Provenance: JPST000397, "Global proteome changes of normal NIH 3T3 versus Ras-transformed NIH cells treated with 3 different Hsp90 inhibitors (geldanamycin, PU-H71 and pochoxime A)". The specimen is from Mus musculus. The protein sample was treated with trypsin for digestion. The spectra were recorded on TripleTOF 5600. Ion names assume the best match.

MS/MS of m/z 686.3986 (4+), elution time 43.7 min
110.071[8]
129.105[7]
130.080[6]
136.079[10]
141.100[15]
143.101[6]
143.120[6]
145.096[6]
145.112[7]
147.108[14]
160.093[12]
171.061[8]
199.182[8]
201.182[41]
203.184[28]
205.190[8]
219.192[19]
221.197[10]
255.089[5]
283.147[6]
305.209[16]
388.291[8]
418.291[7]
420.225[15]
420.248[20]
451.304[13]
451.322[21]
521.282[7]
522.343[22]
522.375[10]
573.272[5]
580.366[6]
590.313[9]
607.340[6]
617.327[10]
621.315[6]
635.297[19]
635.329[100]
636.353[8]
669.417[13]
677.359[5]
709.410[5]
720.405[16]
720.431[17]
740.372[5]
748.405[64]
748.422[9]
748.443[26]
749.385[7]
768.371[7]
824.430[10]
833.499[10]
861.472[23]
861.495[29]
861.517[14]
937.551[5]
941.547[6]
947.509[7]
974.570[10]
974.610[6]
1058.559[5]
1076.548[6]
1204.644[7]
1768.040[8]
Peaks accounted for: 451.322 y1+ +K(+304.21), 669.417 y3+ +FA, 947.509 y5+ +DY, 1076.548 y6+ +E, 941.547 y10++, 420.248 b1+ +(+304.21)-D, 521.282 b2+ +T, 635.329 b3+ +N, 748.422 b4+ +L, 861.495 b5+ +L, 974.570 b6+ +I, 1058.559 y6-H2O+, 617.327 b3-H2O+, 607.340 a3+, 833.499 a5+, 305.209 cleaved tag
First choice: (+304.21)-DTNLLILFK(+304.21)EDYFAK(+304.21)
Conf.: 99%
Elemental formula: C108[13C]21H204N27[15N]3O34
Precursor error: -4.3 ppm
Protein match: Lupus La protein homolog (Ssb, P32067)
Residues: 177-191
Precursor neutral mass: 2741.565 Da